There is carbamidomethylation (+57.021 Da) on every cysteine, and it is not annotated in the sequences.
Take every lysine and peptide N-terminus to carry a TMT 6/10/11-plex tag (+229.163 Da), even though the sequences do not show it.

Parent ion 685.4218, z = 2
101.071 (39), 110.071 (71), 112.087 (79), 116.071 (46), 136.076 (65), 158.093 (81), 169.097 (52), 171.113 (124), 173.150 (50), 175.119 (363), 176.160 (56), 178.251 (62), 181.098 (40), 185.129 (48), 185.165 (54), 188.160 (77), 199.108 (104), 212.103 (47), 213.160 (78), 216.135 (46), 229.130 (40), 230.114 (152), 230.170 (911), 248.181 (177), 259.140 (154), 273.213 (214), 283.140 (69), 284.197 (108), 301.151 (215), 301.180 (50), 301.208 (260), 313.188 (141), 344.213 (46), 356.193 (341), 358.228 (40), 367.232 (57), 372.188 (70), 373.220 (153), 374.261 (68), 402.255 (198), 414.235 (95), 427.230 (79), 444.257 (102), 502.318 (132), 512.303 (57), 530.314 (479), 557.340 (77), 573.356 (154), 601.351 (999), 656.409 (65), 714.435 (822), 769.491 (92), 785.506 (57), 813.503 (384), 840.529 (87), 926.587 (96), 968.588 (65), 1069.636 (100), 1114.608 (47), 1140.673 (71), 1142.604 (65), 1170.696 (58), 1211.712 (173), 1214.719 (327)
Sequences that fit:
#1 ATQALVLAPTR (very strong)
Modifications: only the fixed ones
Chemical formula: C58[13C]4H109N16[15N]O17
Calculated mass: 1368.8292 Da
Precursor error: -0.1 ppm
Matched intensity: 83%
Bonds covered: 9 of 10
Organism: Homo sapiens
Order taken from the database: P9-T10
Matched peaks:
101.071 39 Q immonium
110.071 71 ?
112.087 79 R-NH3 immonium
116.071 46 ?
136.076 65 ?
158.093 81 y1-NH3
169.097 52 int AP
171.113 124 int PT-CO
173.150 50 ?
175.119 363 y1
176.160 56 ?
178.251 62 ?
181.098 40 int PT-H2O
185.129 48 int AL
185.165 54 int LV-CO
188.160 77 ?
199.108 104 int PT
212.103 47 int TQ-H2O
213.160 78 int LV
216.135 46 ?
229.130 40 ?
230.114 152 int TQ
230.170 911 cleaved tag
248.181 177 ?
259.140 154 y2-NH3
273.213 214 a1
283.140 69 int TQA-H2O
284.197 108 int ALV
301.151 215 int TQA
301.180 50 ?
301.208 260 b1
313.188 141 int QAL
344.213 46 ?
356.193 341 y3-NH3
358.228 40 ?
367.232 57 ?
372.188 70 ?
373.220 153 y3
374.261 68 a2
402.255 198 b2
414.235 95 int TQAL
427.230 79 y4-NH3
444.257 102 y4
502.318 132 a3
512.303 57 b3-H2O
530.314 479 b3
557.340 77 y5
573.356 154 a4
601.351 999 b4
656.409 65 y6
714.435 822 b5
769.491 92 y7
785.506 57 a6
813.503 384 b6
840.529 87 y8
926.587 96 b7
968.588 65 y9
1069.636 100 y10
1114.608 47 ?
1140.673 71 ?
1142.604 65 ?
1170.696 58 ?
1211.712 173 ?
1214.719 327 ?

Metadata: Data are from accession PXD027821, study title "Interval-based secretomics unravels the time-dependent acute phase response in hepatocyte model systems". Taxon: Homo sapiens. Sample conditions: material: secretome (cell culture supernatant). Protein digestion was performed with trypsin. The mass spectrometer used for acquisition was Q Exactive.